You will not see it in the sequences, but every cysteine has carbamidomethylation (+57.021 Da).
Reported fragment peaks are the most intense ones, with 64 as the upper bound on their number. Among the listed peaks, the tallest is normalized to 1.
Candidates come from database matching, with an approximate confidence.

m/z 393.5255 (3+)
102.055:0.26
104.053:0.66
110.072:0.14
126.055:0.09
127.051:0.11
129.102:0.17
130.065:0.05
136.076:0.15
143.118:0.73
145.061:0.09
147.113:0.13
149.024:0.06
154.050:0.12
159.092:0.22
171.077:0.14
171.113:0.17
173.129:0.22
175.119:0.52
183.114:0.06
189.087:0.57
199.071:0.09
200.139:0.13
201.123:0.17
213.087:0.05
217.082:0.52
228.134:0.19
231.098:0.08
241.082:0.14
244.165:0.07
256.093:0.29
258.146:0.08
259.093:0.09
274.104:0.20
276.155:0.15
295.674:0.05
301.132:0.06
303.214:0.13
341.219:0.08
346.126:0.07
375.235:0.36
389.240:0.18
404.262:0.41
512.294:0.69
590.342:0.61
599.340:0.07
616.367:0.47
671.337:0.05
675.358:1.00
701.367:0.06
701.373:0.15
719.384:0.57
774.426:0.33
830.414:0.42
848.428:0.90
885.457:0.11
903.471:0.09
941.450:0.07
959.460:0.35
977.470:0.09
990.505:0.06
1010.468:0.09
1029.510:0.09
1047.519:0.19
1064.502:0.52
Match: MGSEVYHSLR
P(correct): 99%
Could also be: n/a
PTMs: none
Formula: C50H79N15O16S
Explained intensity: 34%
Cleavages seen: 8 of 9
Source protein: phosphopyruvate hydratase (Tb10.70.4740, Q38BV6)
Residues: 182-191
Observed mass: 1177.555 Da
Residues whose order the peaks leave open: S8-L9
Assigned peaks: 102.055 imm. E, 104.053 imm. M, 110.072 imm. H, 136.076 imm. Y, 175.119 y1, 256.093 int GSE-H2O, 274.104 int GSE, 375.235 y3, 512.294 y4, 675.358 y5, 774.426 y6, 885.457 y7-H2O, 903.471 y7, 990.505 y8, 1029.510 y9-H2O, 1047.519 y9

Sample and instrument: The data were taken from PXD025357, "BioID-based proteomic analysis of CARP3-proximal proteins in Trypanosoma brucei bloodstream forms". Sample organism: Trypanosoma brucei. Sample details: material: cells; time: bloodstream form. Peptides were generated by digestion with trypsin. Instrument = Q Exactive. Multiply charged fragments may be listed at their singly charged m/z, since the data were charge-deconvoluted.